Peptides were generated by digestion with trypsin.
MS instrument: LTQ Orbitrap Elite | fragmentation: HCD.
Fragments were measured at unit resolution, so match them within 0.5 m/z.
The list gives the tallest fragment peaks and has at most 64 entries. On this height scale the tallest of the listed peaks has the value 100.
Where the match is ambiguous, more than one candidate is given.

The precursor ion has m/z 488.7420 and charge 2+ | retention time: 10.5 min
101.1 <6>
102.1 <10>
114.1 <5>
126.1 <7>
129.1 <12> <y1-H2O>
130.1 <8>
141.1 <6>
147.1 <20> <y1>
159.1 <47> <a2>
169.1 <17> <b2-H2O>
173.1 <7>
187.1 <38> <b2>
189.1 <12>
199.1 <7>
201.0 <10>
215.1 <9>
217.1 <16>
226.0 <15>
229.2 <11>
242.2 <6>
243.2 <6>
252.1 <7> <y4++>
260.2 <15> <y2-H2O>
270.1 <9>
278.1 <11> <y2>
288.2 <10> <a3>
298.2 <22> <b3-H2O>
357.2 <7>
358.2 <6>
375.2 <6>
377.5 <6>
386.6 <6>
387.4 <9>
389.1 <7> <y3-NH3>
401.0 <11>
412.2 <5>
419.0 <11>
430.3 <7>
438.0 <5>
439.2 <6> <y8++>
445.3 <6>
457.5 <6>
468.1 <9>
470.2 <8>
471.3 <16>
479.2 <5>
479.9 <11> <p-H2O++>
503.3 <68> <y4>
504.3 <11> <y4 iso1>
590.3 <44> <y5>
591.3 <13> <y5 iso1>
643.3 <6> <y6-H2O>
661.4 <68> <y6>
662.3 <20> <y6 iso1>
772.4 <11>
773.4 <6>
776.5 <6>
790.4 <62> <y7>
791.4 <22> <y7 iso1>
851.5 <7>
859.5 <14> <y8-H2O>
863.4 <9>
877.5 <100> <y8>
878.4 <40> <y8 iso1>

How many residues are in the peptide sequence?
9 residues in total.

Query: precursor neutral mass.
Result 975.469 Da; calc: (m/z − 1.00728) × 2.

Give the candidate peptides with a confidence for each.
VSEASPQMK
Conf.: 99%
Competing matches: none found

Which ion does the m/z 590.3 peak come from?
That peak, m/z 590.3, is y5: the last 5 residues (SPQMK), charge 1+.

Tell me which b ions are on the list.
b2.

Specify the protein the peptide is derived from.
Radical SAM domain protein (Ccel_2600, B8I6T6, Ruminiclostridium cellulolyticum), residues 385 to 393.